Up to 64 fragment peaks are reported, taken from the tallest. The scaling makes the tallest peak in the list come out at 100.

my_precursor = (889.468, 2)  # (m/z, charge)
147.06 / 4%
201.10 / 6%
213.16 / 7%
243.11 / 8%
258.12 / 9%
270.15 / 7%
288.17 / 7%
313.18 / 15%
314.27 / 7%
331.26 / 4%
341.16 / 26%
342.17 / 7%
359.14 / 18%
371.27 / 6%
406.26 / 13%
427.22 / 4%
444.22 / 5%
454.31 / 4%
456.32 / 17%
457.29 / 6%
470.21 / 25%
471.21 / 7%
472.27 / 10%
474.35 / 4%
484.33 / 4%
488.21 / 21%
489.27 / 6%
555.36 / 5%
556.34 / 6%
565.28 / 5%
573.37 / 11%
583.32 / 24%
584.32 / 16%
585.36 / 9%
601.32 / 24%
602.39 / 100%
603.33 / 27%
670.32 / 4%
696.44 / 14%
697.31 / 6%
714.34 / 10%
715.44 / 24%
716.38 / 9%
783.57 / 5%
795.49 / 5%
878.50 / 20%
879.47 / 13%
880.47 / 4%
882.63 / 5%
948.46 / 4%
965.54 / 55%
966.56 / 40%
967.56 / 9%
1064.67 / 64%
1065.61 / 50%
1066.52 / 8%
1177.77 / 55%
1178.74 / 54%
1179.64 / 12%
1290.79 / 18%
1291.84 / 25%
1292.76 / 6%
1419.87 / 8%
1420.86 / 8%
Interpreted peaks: y1 = 147.06; y4 = 406.26; y6 = 602.39; y7 = 715.44; y8 = 878.50; y9 = 965.54; y10 = 1064.67; y11 = 1177.77; y12 = 1290.79; y13 = 1419.87; b3 = 288.17; b4 = 359.14; b5 = 488.21; b6 = 601.32; b7 = 714.34; y9-NH3 = 948.46; y9-H2O^2 = 474.35; b2-H2O = 213.16; b3-H2O = 270.15; b4-H2O = 341.16; b5-H2O = 470.21; b6-H2O = 583.32; b7-H2O = 696.44; b8-H2O = 795.49; b9-H2O = 882.63; a6 = 573.37; b5 M+1 = 489.27; y6 M+1 = 603.33; b7-H2O M+1 = 697.31; y7 M+1 = 716.38; y8 M+1 = 879.47; y9 M+1 = 966.56; y10 M+1 = 1065.61; y13 M+1 = 1420.86
Matches:
- ETGAEIIVSYLPVGSDK	99%
Chemical formula: C79H128N18O28; Backbone bonds with an ion: 11 of 16; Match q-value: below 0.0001; Protein match: Myo-inositol-1-phosphate synthase (Nmar_0649, A9A3B6); Measured neutral mass: 1776.921 Da

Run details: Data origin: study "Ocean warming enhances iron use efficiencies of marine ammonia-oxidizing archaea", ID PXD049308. Organism(s): Nitrosopumilus maritimus SCM1. Recorded for this sample: strain: SCM1; material: whole cells; medium: trace metal clean medium with 1 mM ammonia. Peptides were generated by digestion with trypsin. The instrument in this experiment was Orbitrap Fusion. Fragment m/z values are accurate only to about 0.5.